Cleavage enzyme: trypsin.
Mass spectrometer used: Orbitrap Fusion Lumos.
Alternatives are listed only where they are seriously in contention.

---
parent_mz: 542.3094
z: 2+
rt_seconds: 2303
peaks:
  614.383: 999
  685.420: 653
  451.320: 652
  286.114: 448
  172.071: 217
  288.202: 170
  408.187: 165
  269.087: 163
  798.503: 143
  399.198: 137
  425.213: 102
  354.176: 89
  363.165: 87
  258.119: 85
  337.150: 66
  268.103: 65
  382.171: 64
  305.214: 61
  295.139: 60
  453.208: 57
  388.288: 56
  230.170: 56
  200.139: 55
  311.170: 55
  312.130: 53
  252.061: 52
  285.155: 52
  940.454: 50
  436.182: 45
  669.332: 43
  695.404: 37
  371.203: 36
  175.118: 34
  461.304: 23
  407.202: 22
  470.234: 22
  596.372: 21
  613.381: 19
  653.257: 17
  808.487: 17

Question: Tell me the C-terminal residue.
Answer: The residue is lysine (K).

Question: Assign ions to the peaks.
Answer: 172.071 -> b2, 258.119 -> a3, 268.103 -> b3-H2O, 269.087 -> b3-NH3, 285.155 -> int. GNL, 286.114 -> b3, 305.214 -> tag ion, 371.203 -> a4, 382.171 -> b4-NH3, 399.198 -> b4, 451.320 -> y1, 453.208 -> b5-NH3, 470.234 -> b5, 596.372 -> y2-H2O, 614.383 -> y2, 685.420 -> y3, 798.503 -> y4

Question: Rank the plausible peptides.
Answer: NGNLAYK[TMTpro], probability 98%

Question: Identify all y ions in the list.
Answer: y1, y2, y3 and y4.